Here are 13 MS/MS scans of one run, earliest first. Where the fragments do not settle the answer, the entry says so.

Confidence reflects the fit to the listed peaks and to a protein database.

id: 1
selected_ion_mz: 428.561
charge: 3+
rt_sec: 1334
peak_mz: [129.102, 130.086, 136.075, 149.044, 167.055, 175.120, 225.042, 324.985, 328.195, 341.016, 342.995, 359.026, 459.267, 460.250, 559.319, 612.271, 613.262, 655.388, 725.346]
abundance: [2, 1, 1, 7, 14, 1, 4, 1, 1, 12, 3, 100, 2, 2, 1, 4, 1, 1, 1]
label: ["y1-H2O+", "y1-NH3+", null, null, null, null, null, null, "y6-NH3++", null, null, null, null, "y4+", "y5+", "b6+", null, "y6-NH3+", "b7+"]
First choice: RPDAGDIVGQQK
Certainty: 90%
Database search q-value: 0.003

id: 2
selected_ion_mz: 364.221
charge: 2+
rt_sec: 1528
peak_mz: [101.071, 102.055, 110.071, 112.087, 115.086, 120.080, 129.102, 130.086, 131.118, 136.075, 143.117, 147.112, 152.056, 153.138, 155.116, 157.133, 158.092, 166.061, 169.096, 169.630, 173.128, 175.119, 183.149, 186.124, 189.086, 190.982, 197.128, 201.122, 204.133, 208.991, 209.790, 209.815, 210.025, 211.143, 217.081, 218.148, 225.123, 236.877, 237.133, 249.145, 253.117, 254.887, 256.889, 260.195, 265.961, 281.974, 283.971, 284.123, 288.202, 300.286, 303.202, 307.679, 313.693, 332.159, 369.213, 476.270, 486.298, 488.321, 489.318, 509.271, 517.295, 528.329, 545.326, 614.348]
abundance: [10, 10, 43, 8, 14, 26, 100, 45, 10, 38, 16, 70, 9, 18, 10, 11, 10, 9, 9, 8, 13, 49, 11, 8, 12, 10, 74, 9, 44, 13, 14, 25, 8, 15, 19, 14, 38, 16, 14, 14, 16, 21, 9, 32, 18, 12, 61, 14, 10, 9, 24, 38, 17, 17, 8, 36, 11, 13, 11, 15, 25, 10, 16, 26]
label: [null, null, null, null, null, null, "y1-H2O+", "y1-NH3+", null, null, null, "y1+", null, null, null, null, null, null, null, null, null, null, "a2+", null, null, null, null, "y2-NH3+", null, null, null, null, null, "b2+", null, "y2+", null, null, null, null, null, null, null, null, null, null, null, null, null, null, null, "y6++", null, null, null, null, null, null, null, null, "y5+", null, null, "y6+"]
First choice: LPADIAK
Certainty: 80%

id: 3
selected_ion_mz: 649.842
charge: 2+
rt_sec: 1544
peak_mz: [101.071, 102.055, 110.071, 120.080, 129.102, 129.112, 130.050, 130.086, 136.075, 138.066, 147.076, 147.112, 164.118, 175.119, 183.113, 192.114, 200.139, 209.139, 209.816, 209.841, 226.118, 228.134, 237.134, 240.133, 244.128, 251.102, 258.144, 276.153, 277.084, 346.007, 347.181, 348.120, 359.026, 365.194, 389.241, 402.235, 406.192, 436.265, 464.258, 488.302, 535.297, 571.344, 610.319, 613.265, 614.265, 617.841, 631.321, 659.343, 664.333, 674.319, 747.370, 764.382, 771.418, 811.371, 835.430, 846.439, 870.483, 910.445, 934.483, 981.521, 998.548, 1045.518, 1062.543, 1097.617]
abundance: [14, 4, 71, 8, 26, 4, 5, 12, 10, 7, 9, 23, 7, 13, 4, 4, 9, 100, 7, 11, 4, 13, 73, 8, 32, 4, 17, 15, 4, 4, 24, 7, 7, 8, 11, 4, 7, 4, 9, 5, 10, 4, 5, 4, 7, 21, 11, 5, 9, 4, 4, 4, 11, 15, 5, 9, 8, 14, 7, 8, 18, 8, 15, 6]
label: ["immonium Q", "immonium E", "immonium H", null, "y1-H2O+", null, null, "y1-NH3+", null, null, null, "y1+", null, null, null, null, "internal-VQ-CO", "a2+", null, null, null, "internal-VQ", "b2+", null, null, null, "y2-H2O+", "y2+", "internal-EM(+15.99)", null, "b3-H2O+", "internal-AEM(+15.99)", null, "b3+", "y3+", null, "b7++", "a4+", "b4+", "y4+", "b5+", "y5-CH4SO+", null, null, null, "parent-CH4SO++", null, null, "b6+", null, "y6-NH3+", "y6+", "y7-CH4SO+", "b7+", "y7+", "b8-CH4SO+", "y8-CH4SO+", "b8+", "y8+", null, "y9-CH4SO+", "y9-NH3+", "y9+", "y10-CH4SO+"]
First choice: HVQVAEM(+15.99)VIEK
Certainty: 99%
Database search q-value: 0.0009

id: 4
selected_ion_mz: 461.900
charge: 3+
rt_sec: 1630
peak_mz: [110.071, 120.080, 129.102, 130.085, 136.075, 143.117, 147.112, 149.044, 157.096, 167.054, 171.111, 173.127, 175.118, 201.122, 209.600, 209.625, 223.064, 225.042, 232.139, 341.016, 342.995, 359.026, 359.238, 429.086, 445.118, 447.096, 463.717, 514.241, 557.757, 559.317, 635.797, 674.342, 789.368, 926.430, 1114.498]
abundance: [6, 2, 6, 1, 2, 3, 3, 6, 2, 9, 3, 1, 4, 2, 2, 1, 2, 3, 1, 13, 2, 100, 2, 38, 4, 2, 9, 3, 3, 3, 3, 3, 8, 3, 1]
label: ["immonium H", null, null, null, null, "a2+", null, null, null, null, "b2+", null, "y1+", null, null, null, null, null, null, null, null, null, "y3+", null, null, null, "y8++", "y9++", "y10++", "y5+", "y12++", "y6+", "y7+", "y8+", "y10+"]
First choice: LGVSTHDDAELAR
Certainty: 99%
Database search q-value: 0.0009

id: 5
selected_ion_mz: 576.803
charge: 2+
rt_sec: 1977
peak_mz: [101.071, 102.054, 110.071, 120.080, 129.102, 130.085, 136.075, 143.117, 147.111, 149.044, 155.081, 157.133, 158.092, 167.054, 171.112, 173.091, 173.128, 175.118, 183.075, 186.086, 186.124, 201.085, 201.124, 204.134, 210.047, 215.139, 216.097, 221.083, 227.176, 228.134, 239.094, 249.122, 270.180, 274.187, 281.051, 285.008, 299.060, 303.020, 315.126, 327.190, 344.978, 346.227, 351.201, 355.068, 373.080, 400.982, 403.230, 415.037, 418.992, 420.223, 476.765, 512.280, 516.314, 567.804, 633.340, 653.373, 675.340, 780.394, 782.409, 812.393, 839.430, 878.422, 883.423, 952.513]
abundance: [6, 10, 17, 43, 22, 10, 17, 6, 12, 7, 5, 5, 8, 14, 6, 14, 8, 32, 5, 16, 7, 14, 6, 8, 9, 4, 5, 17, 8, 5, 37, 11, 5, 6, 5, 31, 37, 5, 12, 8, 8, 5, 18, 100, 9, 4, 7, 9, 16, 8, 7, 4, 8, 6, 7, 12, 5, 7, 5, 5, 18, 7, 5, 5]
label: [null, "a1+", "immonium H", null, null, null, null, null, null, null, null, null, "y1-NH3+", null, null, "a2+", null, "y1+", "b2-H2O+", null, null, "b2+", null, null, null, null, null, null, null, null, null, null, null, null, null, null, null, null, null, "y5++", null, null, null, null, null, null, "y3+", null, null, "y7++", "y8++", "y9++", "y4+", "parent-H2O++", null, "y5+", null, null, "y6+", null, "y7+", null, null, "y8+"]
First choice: EALGEHILDR
Certainty: 99%
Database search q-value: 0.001

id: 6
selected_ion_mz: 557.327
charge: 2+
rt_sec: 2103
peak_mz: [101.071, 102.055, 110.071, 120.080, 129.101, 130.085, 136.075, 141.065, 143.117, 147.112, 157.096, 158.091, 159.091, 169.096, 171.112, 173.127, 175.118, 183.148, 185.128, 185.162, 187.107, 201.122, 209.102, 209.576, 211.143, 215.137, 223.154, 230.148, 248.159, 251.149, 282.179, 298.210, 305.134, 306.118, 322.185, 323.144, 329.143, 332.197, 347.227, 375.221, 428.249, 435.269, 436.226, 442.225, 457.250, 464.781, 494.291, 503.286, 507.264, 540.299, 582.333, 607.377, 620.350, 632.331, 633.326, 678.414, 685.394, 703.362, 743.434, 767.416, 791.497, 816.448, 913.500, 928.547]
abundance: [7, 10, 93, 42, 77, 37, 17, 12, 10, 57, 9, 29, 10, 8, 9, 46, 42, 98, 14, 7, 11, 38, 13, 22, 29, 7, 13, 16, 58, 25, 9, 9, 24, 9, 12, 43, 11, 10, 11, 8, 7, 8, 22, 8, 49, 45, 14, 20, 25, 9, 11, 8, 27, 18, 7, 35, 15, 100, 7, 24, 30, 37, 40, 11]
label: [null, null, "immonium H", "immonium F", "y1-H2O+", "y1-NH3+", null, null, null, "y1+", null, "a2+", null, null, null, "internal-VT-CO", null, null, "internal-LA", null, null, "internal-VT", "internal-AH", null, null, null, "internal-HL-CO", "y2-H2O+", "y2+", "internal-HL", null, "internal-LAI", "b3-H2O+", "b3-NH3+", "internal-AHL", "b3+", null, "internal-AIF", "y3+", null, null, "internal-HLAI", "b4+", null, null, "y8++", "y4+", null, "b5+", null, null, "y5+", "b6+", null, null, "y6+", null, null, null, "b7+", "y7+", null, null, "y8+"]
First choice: NAHLAIFVTK
Certainty: 99%
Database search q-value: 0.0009

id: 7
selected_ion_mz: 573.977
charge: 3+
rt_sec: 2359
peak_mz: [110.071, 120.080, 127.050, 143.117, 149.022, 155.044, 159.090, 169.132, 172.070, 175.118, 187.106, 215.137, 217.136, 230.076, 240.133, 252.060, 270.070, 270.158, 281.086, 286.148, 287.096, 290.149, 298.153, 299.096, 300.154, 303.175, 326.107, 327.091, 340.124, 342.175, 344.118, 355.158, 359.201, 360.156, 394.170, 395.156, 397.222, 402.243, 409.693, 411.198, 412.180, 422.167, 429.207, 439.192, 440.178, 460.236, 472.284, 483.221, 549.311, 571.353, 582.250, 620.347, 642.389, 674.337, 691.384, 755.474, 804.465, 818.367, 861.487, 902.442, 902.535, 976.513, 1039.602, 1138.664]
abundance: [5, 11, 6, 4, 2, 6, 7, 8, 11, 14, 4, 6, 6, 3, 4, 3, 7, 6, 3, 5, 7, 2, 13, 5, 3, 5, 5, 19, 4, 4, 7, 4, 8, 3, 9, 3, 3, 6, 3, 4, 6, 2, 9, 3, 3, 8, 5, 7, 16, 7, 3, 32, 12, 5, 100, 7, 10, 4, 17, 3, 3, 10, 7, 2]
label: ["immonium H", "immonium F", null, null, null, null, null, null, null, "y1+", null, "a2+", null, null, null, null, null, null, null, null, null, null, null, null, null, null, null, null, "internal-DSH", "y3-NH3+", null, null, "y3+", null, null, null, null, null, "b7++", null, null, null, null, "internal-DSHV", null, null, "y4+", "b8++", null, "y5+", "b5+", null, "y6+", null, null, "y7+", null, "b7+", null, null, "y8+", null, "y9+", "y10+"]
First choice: LEDSHVHFLAVIPSR
Certainty: 99%
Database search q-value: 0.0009

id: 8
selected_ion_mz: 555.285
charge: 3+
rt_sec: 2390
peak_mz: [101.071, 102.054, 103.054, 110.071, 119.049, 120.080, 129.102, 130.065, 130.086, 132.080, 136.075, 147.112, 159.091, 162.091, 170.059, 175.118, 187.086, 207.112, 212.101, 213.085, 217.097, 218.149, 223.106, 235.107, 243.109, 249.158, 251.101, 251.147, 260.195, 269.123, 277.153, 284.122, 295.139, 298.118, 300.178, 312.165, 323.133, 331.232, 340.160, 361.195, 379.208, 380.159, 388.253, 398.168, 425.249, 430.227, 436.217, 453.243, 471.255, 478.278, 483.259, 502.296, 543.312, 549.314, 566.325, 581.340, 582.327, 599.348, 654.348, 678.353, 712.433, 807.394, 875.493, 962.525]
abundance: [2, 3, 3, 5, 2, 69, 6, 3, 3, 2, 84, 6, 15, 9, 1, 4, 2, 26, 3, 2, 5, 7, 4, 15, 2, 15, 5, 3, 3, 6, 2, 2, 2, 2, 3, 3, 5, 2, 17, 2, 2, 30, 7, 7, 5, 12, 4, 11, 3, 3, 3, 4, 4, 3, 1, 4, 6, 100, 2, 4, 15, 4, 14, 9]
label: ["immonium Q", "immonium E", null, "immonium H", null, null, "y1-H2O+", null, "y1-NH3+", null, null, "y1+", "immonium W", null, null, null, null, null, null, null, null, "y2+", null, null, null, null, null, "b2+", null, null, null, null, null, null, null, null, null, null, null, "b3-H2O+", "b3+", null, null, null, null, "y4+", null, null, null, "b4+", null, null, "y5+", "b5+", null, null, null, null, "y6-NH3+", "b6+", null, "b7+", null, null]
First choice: HLQVAEEWQIPDAK
Certainty: 90%
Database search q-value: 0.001

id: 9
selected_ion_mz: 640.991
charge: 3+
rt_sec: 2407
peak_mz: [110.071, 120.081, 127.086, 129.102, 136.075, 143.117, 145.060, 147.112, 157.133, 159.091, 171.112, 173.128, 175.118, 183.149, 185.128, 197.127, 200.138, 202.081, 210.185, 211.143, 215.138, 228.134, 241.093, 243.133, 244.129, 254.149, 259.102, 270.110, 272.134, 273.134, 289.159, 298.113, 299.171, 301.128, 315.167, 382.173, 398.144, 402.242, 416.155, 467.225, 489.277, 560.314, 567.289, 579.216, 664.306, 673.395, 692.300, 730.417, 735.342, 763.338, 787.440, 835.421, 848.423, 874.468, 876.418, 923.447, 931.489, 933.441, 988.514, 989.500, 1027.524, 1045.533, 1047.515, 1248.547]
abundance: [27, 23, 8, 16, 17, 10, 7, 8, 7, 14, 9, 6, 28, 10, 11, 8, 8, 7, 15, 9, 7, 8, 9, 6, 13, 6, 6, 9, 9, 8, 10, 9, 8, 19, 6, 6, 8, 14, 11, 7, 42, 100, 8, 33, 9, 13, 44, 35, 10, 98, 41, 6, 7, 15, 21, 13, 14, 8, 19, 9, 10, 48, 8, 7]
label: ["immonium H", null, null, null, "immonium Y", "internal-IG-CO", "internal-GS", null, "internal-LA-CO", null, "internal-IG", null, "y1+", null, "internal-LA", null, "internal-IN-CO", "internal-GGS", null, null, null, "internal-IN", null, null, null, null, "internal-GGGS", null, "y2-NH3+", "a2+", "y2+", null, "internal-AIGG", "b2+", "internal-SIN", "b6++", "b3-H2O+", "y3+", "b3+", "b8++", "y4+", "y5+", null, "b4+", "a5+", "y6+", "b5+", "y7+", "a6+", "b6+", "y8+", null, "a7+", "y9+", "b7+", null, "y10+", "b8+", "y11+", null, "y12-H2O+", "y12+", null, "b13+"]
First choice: HYDYLAIGGGSGGIASINR
Certainty: 99%
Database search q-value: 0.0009

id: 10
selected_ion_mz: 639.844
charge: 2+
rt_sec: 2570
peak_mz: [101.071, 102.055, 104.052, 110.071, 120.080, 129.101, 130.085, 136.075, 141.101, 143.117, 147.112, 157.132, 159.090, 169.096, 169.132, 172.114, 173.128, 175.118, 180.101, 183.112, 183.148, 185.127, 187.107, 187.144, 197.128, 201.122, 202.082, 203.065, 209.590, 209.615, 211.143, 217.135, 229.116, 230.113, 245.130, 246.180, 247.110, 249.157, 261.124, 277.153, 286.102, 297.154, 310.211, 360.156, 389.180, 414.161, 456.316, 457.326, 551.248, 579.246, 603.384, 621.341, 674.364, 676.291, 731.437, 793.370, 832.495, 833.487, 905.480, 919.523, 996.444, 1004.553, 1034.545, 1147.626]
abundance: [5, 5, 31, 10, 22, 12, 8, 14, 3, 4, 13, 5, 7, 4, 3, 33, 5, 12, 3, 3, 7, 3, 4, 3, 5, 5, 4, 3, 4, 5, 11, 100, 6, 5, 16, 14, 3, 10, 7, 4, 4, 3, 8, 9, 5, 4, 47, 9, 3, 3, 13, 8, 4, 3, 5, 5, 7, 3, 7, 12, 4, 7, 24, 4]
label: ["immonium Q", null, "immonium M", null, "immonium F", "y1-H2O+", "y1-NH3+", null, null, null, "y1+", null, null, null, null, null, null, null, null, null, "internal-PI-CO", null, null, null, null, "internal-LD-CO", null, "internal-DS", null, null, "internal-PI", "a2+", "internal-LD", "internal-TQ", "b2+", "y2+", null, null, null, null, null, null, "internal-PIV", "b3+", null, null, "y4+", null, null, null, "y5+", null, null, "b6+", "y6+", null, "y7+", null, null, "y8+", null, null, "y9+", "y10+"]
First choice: MLDSTQFPIVK
Certainty: 99%
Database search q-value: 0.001

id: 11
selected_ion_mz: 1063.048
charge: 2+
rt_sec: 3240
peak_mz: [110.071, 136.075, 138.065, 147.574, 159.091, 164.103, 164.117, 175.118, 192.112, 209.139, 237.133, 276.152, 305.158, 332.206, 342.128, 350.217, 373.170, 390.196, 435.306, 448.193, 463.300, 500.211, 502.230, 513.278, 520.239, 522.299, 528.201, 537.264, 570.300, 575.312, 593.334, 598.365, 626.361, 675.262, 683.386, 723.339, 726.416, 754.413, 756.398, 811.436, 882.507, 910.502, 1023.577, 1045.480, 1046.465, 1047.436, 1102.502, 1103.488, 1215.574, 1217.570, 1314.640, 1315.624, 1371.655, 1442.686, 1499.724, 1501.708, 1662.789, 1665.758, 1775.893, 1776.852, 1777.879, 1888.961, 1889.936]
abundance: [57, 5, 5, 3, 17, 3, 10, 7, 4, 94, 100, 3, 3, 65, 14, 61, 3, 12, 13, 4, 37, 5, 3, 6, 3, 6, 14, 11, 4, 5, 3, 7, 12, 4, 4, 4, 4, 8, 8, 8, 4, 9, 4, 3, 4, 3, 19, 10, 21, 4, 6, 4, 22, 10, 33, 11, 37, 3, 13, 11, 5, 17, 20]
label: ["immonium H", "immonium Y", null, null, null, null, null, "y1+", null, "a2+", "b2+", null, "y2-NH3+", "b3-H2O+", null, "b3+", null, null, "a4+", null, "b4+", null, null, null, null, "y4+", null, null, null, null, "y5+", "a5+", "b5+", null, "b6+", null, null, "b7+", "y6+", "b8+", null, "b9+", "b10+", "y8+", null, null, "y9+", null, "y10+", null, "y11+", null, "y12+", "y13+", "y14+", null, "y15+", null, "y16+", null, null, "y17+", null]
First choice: HVIIYGAGVIGC(+57.02)EYASIFR
Certainty: 99%
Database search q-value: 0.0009

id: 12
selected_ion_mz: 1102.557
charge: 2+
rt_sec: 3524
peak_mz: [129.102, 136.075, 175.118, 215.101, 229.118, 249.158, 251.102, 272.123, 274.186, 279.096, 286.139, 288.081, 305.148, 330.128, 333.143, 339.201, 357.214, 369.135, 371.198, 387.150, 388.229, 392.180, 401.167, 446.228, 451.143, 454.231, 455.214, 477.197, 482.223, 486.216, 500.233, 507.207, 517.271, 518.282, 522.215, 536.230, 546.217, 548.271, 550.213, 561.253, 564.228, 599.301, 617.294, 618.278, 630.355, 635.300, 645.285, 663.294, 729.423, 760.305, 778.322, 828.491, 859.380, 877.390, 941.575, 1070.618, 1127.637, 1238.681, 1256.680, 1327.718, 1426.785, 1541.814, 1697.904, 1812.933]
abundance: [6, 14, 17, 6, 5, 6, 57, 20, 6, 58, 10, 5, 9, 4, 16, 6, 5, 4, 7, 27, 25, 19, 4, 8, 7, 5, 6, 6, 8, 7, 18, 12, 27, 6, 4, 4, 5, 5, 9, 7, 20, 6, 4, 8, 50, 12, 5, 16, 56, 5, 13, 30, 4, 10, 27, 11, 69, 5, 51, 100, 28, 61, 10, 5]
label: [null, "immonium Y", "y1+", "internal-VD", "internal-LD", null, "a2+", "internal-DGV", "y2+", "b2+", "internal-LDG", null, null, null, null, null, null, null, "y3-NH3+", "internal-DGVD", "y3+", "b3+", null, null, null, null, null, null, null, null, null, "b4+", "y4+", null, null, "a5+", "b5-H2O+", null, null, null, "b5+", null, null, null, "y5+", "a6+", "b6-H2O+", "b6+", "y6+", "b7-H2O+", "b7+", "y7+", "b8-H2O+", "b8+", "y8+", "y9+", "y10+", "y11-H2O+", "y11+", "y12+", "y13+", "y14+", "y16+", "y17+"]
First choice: DYLDGVDVAEGELVVLENVR
Certainty: 99%
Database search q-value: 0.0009

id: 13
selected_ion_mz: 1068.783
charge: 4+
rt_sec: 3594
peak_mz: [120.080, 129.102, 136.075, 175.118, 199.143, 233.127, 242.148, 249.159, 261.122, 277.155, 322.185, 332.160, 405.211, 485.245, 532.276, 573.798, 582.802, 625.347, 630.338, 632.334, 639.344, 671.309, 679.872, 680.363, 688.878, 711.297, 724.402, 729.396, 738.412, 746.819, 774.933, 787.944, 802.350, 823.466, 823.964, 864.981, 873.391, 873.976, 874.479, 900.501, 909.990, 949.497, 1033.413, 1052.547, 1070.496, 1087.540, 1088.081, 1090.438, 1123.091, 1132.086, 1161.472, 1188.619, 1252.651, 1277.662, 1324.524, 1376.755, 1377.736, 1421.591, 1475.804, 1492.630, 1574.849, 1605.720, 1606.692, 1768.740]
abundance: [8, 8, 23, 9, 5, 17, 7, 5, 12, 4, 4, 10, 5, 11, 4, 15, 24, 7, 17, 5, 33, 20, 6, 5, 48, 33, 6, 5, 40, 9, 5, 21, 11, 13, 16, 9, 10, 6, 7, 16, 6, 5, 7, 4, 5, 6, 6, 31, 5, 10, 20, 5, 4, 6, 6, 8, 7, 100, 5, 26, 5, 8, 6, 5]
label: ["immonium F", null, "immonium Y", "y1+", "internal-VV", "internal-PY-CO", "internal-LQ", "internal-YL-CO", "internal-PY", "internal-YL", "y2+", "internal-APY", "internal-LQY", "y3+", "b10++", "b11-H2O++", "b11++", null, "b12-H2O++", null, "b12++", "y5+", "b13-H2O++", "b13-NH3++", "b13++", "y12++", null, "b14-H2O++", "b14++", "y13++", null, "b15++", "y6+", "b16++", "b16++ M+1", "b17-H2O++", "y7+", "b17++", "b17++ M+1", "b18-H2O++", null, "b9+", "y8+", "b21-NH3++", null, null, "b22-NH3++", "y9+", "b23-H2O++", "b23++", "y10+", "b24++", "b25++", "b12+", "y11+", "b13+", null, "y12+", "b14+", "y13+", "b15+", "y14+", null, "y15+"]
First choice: KLEEHGALANTIVVVATASESAALQYLAPYAGC(+57.02)AMGEYFR
Certainty: 99%
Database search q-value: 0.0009

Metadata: The proteins underwent trypsin digestion. Instrument for these spectra: Q Exactive HF-X.